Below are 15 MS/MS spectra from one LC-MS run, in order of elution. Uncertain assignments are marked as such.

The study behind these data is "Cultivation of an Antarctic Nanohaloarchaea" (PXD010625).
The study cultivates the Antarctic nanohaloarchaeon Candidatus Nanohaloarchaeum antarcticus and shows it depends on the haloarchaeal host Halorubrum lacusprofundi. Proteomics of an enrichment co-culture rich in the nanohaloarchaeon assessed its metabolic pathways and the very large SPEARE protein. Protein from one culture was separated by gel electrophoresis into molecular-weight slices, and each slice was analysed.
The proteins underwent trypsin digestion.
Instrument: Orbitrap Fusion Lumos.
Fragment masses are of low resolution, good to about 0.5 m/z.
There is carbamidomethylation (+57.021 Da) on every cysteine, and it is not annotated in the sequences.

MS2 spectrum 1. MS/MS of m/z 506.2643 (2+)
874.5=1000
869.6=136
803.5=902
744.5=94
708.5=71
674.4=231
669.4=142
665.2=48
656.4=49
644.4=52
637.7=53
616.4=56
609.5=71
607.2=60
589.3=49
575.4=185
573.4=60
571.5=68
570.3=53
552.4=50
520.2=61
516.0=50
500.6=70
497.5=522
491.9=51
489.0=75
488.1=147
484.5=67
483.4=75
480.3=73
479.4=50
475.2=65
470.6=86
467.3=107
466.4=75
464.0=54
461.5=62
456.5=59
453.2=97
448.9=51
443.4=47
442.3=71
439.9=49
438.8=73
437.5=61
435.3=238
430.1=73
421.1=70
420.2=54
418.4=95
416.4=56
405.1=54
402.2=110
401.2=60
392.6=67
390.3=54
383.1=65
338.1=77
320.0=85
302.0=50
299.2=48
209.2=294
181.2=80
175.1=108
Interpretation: HAEVTAVER
Probability correct: 99%
What each peak is: y1 (175.1), y5 (575.4), y6 (674.4), y7 (803.5), y7++ (402.2), y8 (874.5), b2 (209.2), b3 (338.1), b6 (609.5), b7 (708.5), y6-H2O (656.4), b3-H2O (320.0), b5-H2O (520.2), a2 (181.2), precursor-H2O++ (497.5)

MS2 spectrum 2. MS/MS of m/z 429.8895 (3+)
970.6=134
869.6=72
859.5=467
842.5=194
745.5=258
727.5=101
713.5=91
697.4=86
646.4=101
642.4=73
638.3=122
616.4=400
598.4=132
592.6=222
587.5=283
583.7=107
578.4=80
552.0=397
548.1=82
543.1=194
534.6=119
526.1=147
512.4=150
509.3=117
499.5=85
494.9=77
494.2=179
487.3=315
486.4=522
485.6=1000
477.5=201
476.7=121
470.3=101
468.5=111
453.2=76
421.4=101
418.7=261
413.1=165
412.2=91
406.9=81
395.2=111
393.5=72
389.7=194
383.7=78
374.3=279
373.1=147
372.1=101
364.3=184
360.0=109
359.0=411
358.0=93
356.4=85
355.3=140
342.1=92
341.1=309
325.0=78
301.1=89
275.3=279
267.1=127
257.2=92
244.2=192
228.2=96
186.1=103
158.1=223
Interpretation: NADQNEELVKK
Probability correct: 80%
Alternative assignments: NADQNEEIVKK 20%
What each peak is (first sequence): y2 (275.3), y3 (374.3), y4 (487.3), y5 (616.4), y6 (745.5), y7 (859.5), y9++ (552.0), y10++ (587.5), b2 (186.1), b3 (301.1), y2-H2O (257.2), y7-NH3 (842.5), y8-NH3 (970.6), y10-H2O++ (578.4), a2 (158.1)

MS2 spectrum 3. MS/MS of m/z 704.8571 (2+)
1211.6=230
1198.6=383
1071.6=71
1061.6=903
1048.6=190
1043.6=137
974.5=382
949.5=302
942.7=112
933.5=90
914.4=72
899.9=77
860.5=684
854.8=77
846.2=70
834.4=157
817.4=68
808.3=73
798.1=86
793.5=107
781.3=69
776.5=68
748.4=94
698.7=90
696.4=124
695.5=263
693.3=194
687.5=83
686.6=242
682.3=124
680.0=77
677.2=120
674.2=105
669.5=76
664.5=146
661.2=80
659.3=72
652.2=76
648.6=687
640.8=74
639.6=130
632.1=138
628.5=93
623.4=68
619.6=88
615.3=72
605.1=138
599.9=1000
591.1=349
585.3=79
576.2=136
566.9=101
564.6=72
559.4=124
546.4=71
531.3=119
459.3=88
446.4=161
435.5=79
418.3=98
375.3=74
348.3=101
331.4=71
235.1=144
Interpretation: IPHSNPFQQNAR
Probability correct: 99%
What each peak is: y7 (860.5), y8 (974.5), y9 (1061.6), y10 (1198.6), y10++ (599.9), y11++ (648.6), b3 (348.3), b4 (435.5), b7 (793.5), y9-H2O (1043.6), y10-H2O++ (591.1), b6-H2O (628.5), b7-NH3 (776.5), b5-H2O or y9++ (531.3)

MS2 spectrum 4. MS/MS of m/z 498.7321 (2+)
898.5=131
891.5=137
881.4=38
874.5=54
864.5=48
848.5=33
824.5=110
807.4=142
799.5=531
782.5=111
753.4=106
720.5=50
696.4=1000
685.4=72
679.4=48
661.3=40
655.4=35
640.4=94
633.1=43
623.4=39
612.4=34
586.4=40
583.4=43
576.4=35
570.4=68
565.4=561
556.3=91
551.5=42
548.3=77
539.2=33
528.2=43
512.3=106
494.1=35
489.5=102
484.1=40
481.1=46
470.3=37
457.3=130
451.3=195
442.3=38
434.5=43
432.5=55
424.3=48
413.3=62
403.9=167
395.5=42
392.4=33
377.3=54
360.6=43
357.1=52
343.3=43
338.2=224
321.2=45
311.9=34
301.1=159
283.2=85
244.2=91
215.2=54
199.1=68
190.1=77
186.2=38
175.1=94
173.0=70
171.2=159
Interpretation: DGQMNLYR
Probability correct: 99%
What each peak is: y1 (175.1), y2 (338.2), y3 (451.3), y4 (565.4), y5 (696.4), y6 (824.5), y7 (881.4), b2 (173.0), b3 (301.1), y2-NH3 (321.2), y4-NH3 (548.3), y5-NH3 (679.4), y6-NH3 (807.4), y7-NH3 (864.5), b3-H2O (283.2), b5-H2O (528.2)

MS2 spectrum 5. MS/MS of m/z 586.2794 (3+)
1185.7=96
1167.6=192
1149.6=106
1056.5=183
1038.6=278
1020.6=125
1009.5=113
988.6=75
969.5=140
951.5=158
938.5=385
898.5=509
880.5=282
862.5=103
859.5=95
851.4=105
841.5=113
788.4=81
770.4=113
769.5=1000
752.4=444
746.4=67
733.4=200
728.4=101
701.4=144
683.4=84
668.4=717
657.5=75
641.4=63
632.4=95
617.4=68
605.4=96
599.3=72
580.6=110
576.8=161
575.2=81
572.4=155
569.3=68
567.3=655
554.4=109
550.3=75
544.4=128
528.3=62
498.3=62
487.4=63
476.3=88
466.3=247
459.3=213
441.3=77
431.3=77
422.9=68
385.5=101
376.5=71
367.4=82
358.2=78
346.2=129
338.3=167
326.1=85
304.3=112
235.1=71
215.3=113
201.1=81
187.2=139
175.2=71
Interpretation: LTEDIESAETTTQYR
Probability correct: 99%
What each peak is: y1 (175.2), y2 (338.3), y3 (466.3), y4 (567.3), y5 (668.4), y6 (769.5), y7 (898.5), y8 (969.5), y9 (1056.5), y10 (1185.7), b2 (215.3), b4 (459.3), b5 (572.4), b6 (701.4), b7 (788.4), b8 (859.5), b9 (988.6), y4-NH3 (550.3), y6-NH3 (752.4), y7-H2O (880.5), y8-H2O (951.5), y8-H2O++ (476.3), y9-H2O (1038.6), y10-H2O (1167.6), b5-H2O (554.4), b6-H2O (683.4), b8-H2O (841.5), a2 (187.2), a4 (431.3), a5 (544.4), precursor-H2O+++ (580.6), y6 M+1 (770.4)

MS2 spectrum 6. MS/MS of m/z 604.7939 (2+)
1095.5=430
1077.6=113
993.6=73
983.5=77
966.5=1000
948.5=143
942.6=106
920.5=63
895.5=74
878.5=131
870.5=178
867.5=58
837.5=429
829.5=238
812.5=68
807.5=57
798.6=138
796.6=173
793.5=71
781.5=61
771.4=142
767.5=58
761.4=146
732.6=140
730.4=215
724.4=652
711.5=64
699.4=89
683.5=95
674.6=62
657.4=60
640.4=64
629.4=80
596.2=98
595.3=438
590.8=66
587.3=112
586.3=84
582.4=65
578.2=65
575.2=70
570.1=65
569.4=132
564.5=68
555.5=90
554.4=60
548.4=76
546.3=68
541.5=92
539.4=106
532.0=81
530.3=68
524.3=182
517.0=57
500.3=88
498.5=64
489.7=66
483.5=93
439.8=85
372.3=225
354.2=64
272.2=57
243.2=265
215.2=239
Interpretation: IEELEAYEGR
Probability correct: 99%
What each peak is: y4 (524.3), y5 (595.3), y6 (724.4), y7 (837.5), y8 (966.5), y9 (1095.5), y9++ (548.4), b2 (243.2), b3 (372.3), y5-NH3 (578.2), y8-H2O (948.5), y9-H2O (1077.6), b3-H2O (354.2), a2 (215.2), a5 (586.3), a6 (657.4), y5 M+1 (596.2)

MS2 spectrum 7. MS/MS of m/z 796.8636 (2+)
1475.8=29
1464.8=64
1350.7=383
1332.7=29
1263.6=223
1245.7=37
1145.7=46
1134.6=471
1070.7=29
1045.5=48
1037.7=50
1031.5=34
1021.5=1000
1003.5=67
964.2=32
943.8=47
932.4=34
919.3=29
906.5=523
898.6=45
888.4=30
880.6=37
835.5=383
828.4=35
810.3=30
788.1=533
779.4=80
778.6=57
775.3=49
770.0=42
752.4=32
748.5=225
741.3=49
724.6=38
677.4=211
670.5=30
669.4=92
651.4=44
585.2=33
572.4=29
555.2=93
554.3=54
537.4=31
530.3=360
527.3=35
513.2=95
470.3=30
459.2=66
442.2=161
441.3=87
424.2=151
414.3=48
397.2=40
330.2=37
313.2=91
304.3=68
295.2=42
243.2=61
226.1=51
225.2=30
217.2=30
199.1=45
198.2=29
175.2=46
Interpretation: QNSEIDASAFPEER
Probability correct: 99%
What each peak is: y1 (175.2), y2 (304.3), y4 (530.3), y5 (677.4), y6 (748.5), y7 (835.5), y8 (906.5), y9 (1021.5), y10 (1134.6), y11 (1263.6), y12 (1350.7), y13 (1464.8), b2 (243.2), b3 (330.2), b4 (459.2), b5 (572.4), y4-NH3 (513.2), y9-H2O (1003.5), y11-H2O (1245.7), y12-H2O (1332.7), b2-H2O (225.2), b2-NH3 (226.1), b3-NH3 (313.2), b4-H2O (441.3), b4-NH3 (442.2), b5-H2O (554.3), b5-NH3 (555.2), b6-H2O (669.4), b7-NH3 (741.3), b8-NH3 (828.4), b9-H2O (898.6), b10-H2O (1045.5), precursor-H2O++ (788.1)

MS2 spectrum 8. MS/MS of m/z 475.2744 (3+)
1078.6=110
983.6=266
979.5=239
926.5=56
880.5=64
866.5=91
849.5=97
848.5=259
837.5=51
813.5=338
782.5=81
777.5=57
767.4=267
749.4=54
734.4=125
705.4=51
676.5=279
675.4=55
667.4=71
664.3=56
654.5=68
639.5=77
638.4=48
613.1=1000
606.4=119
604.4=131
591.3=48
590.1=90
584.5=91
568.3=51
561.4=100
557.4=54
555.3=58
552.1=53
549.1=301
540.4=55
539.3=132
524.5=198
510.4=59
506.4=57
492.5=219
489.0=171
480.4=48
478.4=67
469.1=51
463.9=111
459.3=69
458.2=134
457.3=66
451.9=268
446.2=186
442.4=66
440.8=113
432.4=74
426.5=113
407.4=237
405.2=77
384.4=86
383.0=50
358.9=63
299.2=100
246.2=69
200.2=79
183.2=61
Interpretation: AKGAIGIHDLAMVK
Probability correct: 99%
What each peak is: y2 (246.2), y5 (561.4), y6 (676.5), y7 (813.5), y7++ (407.4), y8 (926.5), y8++ (463.9), y9 (983.6), y9++ (492.5), y10++ (549.1), y11++ (584.5), y12++ (613.1), y13+++ (451.9), b2 (200.2), b9++ (432.4), b10++ (489.0), b11++ (524.5), b12++ (590.1), b13++ (639.5), y10-H2O (1078.6), b2-NH3 (183.2)

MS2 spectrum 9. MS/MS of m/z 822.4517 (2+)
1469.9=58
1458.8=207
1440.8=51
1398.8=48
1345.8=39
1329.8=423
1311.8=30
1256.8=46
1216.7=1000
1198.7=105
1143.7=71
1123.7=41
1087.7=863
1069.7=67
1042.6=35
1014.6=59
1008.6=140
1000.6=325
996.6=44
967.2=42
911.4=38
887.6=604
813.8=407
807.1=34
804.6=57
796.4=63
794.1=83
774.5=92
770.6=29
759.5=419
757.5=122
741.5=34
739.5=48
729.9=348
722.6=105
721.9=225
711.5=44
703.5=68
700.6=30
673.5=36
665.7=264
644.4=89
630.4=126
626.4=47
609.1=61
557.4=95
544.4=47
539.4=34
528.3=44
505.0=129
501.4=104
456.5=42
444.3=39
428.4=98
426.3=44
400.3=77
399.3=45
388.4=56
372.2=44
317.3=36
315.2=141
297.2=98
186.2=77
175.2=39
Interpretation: GKEIESLKEELAAAR
Probability correct: 99%
What each peak is: y1 (175.2), y3 (317.3), y4 (388.4), y5 (501.4), y6 (630.4), y7 (759.5), y8 (887.6), y8++ (444.3), y9 (1000.6), y10 (1087.7), y10++ (544.4), y11 (1216.7), y11++ (609.1), y12 (1329.8), y12++ (665.7), y13 (1458.8), y13++ (729.9), y14++ (794.1), b2 (186.2), b3 (315.2), b4 (428.4), b5 (557.4), b6 (644.4), b7 (757.5), b9 (1014.6), b10 (1143.7), b11 (1256.8), b13 (1398.8), b14 (1469.9), y7-H2O (741.5), y10-H2O (1069.7), y11-H2O (1198.7), y12-H2O (1311.8), y13-H2O (1440.8), b3-H2O (297.2), b5-H2O (539.4), b6-H2O (626.4), b7-H2O (739.5), b9-H2O (996.6), a4 (400.3), precursor-H2O++ (813.8)

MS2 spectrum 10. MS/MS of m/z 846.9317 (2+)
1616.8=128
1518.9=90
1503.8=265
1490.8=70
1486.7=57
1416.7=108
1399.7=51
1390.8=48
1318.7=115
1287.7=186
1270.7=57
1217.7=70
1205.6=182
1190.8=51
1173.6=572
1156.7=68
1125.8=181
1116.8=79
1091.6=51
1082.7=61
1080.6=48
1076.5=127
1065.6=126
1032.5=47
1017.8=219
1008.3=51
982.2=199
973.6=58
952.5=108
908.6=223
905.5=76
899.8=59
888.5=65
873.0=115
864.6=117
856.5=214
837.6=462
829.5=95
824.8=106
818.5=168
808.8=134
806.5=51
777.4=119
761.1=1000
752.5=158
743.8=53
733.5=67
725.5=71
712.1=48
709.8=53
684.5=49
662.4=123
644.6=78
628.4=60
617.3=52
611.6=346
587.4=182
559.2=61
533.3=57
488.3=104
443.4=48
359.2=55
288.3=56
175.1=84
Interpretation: GDLADRIDGYELTVR
Probability correct: 99%
What each peak is: y1 (175.1), y4 (488.3), y5 (617.3), y7 (837.6), y8 (952.5), y9 (1065.6), y9++ (533.3), y10++ (611.6), y13++ (761.1), y14++ (818.5), b6 (628.4), b8 (856.5), b10 (1076.5), b11 (1205.6), b14 (1518.9), y12-NH3 (1390.8), y13-NH3 (1503.8), a14 (1490.8), b12 or y11-H2O (1318.7)

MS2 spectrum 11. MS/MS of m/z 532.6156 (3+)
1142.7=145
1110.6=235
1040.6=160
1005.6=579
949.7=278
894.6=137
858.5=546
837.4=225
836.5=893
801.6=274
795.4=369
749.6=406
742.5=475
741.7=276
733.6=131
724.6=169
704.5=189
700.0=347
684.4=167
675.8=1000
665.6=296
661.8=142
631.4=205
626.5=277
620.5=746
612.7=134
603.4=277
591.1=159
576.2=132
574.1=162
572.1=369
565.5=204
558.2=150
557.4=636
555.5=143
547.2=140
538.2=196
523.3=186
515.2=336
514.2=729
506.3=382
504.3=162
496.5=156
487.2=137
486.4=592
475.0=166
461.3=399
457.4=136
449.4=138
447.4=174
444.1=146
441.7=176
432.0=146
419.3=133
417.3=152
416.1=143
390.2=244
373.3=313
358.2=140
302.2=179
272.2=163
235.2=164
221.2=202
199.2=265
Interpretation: LDQPHFGPFAITPR
Probability correct: 99%
What each peak is: y2 (272.2), y3 (373.3), y4 (486.4), y5 (557.4), y6 (704.5), y7 (801.6), y8 (858.5), y9 (1005.6), y10 (1142.7), y10++ (572.1), y11++ (620.5), y12++ (684.4), b7 (795.4), b10 (1110.6), b11++ (612.7), b11-H2O++ (603.4), y4 M+1 (487.2), y5 M+1 (558.2)

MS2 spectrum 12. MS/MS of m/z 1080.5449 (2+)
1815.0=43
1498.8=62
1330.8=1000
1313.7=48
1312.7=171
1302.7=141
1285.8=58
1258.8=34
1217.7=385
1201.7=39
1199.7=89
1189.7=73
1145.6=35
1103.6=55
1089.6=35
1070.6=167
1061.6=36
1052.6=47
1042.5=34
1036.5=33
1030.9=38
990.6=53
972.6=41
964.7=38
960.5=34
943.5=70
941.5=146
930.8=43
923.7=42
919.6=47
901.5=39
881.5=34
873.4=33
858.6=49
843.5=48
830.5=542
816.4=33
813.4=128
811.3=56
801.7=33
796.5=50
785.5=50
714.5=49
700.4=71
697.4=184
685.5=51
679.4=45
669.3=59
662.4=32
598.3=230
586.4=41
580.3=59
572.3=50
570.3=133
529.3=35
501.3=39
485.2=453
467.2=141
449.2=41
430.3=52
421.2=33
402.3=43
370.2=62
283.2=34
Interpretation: KVASADQLQEFIPAGGSDIVD
Probability correct: 99%
What each peak is: y7 (662.4), y9 (830.5), y10 (943.5), b6 (572.3), b7 (700.4), b8 (813.4), b9 (941.5), b10 (1070.6), b11 (1217.7), b12 (1330.8), b14 (1498.8), b18 (1815.0), y12-H2O (1201.7), b8-NH3 (796.5), b9-H2O (923.7), b10-H2O (1052.6), b11-H2O (1199.7), b12-H2O (1312.7), a8 (785.5), a11 (1189.7), a12 (1302.7)

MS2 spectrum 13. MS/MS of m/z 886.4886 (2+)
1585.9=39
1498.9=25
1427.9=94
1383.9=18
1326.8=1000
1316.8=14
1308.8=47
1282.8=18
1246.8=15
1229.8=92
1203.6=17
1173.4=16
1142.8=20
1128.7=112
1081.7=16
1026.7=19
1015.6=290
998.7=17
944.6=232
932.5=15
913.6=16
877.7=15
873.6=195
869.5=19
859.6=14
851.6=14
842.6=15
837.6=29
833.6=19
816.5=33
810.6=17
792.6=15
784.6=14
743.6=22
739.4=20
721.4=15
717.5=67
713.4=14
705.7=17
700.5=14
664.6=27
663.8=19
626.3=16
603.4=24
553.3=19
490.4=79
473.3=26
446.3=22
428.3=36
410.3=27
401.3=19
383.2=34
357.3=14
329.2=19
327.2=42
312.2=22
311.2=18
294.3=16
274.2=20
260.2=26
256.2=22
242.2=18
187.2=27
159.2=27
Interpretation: SVSATPTLAAGVNLPAFR
Probability correct: 99%
What each peak is: y4 (490.4), y5 (603.4), y6 (717.5), y7 (816.5), y8 (873.6), y9 (944.6), y10 (1015.6), y11 (1128.7), y12 (1229.8), y13 (1326.8), y14 (1427.9), y15 (1498.9), y16 (1585.9), b2 (187.2), b3 (274.2), b5 (446.3), b14 (1282.8), y4-NH3 (473.3), y13-H2O (1308.8), b3-H2O (256.2), b4-H2O (327.2), b5-H2O (428.3), b8-H2O (739.4), a2 (159.2)

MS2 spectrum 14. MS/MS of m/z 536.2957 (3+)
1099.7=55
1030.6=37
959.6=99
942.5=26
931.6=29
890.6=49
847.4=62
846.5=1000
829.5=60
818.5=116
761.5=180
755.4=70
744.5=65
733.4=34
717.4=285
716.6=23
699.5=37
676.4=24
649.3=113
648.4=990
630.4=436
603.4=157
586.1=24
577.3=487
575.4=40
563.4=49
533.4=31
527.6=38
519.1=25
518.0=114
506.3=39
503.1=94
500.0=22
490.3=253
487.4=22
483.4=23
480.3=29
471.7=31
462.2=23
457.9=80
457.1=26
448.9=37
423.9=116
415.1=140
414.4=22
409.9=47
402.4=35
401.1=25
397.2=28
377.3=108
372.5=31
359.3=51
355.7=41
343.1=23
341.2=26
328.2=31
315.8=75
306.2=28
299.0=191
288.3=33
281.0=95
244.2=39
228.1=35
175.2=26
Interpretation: SRVFINEIASLAMR
Probability correct: 99%
What each peak is: y1 (175.2), y2 (306.2), y3 (377.3), y5 (577.3), y6 (648.4), y7 (761.5), y8 (890.6), y9++ (503.1), b2 (244.2), b5 (603.4), b6 (717.4), b7 (846.5), b7++ (423.9), b8 (959.6), b8++ (480.3), b9 (1030.6), y6-H2O (630.4), y7-NH3 (744.5), b6-H2O (699.5), b7-NH3 (829.5), b8-NH3 (942.5), a5 (575.4), a7 (818.5), b7-H2O++ or b7-NH3++ (415.1), y4 or b4 (490.3), y6 M+1 (649.3), b7 M+1 (847.4)

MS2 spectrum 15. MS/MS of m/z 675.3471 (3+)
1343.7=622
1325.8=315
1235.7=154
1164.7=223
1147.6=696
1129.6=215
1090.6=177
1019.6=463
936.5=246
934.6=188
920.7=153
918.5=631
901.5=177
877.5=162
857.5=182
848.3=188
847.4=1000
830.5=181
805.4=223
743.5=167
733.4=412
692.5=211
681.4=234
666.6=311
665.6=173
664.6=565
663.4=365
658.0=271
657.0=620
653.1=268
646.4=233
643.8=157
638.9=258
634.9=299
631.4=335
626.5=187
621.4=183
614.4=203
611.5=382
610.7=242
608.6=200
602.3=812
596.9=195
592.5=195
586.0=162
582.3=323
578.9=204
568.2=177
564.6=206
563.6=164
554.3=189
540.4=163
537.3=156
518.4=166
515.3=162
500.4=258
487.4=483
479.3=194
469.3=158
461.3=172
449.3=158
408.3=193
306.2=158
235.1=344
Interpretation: VYSFALPVGATANMDGAAIR
Probability correct: 99%
What each peak is: y5 (487.4), y6 (602.3), y7 (733.4), y8 (847.4), y9 (918.5), y10 (1019.6), y11 (1090.6), y12 (1147.6), y14 (1343.7), b5 (568.2), b6 (681.4), b8 (877.5), b9 (934.6), b13++ (646.4), y12-H2O (1129.6), b4-H2O (479.3), a2 (235.1), y5-H2O or a4 (469.3), b6-H2O or y14-H2O++ (663.4), y8 M+1 (848.3)